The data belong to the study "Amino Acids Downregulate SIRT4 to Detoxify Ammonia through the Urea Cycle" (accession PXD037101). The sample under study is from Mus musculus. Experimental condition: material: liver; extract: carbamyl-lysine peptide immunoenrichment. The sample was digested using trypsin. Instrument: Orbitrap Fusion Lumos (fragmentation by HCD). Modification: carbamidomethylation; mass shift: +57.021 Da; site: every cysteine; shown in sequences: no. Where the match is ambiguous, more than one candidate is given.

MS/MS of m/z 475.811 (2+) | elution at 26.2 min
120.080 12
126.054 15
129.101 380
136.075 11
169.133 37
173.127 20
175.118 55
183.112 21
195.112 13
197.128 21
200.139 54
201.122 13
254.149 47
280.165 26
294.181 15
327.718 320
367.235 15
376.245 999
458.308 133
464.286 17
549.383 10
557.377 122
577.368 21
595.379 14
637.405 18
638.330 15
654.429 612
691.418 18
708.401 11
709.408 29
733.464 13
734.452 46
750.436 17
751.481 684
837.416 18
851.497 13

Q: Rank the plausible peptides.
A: AKPPVGLLR 99%

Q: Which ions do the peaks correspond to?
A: 169.13: int. PV-CO; 175.12: y1; 183.11: b2-NH3; 195.11: int. PP; 197.13: int. PV; 200.14: b2; 254.15: int. PVG; 280.17: b3-NH3; 294.18: int. PPV; 327.72: y6 2+; 367.24: int. PVGL; 376.25: y7 2+; 458.31: y4; 464.29: int. PPVGL; 557.38: y5; 577.37: int. PPVGLL; 637.41: y6-NH3; 654.43: y6; 734.45: y7-NH3; 751.48: y7

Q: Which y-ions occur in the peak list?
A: y1, y4, y5, y6 and y7.